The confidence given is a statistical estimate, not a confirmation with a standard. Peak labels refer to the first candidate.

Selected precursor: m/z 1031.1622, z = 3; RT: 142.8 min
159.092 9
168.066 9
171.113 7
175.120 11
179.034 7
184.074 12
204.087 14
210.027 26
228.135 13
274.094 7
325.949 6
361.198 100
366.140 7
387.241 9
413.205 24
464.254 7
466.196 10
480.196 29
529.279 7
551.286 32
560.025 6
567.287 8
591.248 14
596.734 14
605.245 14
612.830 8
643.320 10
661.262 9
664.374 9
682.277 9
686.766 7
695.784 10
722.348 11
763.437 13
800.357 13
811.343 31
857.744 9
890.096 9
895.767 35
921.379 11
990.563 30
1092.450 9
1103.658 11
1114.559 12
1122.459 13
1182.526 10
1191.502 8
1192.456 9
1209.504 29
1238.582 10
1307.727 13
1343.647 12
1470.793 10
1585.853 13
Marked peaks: y4 464.254; y5 +S 551.286; y6 +I 664.374; y7 +V 763.437; y9 +VQ 990.563; y10 +I 1103.658; y12 +GF 1307.727; y13 +Y 1470.793; y14 +D 1585.853; b4 591.248; b7 2+ +HAC[+57.0215] 480.196; b8 +Y 1122.459; b9 2+ +S 605.245; b13 2+ 811.343; b15 2+ +YG 921.379; b9-NH3 1192.456; b9-NH3 2+ 596.734; b11-NH3 2+ 695.784; internal PTVD 413.205
First choice: [+43.0058]-DRFEHAC[+57.0215]YSPTVDYGFIVQVISMSVK
Confidence: likely
Lower-ranked matches: nothing close

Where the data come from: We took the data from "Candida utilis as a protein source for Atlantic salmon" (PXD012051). In terms of species, the sample is from Salmo salar. Recorded for this sample: material: blood plasma. The protease used was trypsin. Instrument = Q Exactive.